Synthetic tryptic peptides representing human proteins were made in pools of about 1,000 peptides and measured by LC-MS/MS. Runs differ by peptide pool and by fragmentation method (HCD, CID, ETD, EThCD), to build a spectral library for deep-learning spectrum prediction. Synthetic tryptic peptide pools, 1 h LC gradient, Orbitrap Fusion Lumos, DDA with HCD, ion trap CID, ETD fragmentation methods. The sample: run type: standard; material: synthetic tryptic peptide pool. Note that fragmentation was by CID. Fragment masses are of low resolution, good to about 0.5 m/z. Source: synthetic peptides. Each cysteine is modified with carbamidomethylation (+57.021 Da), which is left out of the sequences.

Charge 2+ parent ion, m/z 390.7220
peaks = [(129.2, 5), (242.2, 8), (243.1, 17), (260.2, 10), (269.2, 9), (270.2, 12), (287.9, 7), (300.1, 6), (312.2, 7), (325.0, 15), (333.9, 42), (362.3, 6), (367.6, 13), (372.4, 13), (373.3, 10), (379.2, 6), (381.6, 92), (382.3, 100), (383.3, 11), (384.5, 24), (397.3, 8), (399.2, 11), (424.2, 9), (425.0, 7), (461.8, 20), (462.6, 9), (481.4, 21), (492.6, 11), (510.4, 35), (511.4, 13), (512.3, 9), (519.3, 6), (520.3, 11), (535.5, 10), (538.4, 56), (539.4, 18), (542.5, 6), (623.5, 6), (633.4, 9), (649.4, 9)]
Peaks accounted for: 269.2 is y2 +HL, 481.4 is y4 +VL, 538.4 is y5 +G, 333.9 is y6++ +Q, 362.3 is y7++ +G, 243.1 is b3 +GGQ, 300.1 is b4 +G, 399.2 is b5 +V, 649.4 is b7 +LH, 381.6 is prec-H2O++, 539.4 is y5 iso1
Candidate sequences:
- GGQGVLHL (confidence 99%)
Formula: C34H57N11O10
Calculated monoisotopic mass: 779.4290 Da
Mass error: +0.6 ppm
Intensity explained: 41%
Backbone bonds with an ion: 7 of 7
Observed mass: 779.429 Da